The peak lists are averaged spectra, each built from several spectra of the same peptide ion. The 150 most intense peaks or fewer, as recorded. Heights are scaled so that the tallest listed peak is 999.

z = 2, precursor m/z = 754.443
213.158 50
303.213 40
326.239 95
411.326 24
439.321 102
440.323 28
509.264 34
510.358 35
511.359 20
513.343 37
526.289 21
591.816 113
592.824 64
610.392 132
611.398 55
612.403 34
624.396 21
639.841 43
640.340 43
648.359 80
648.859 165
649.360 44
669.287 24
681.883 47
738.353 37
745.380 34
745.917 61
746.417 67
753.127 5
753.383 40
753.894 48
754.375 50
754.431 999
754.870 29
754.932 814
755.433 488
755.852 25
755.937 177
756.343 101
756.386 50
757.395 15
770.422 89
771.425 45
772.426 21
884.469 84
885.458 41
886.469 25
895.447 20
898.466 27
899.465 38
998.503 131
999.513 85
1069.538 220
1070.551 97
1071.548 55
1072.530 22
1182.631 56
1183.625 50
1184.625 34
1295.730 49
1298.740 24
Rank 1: LVIIANNC[Carbamidomethyl]PPLRK, 99%
Modified residues: carbamidomethylation on C8
Calculated mass: 1506.8705 Da
Fragment annotation: 213.158 b2 | 303.213 y2 | 326.239 b3 | 411.326 a4 | 439.321 b4 | 440.323 b4 isotope | 510.358 b5 | 511.359 b5 isotope | 513.343 y4 | 591.816 y10^2 | 610.392 y5 | 611.398 y5 isotope | 612.403 y5 2nd isotope | 624.396 b6 | 639.841 y11-17^2 | 640.340 y11-17^2 isotope | 648.359 y11^2 | 745.917 p-17^2 | 746.417 p-17^2 isotope | 754.431 p^2 | 754.932 p^2 isotope | 755.433 p^2 2nd isotope | 755.937 p^2 3rd isotope | 770.422 y6 | 771.425 y6 isotope | 772.426 y6 2nd isotope | 884.469 y7 | 885.458 y7 isotope | 886.469 y7 2nd isotope | 898.466 b8 | 998.503 y8 | 999.513 y8 isotope | 1069.538 y9 | 1070.551 y9 isotope | 1071.548 y9 2nd isotope | 1182.631 y10 | 1183.625 y10 isotope | 1184.625 y10 2nd isotope

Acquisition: This one is from Zea mays. Fragmentation by CID.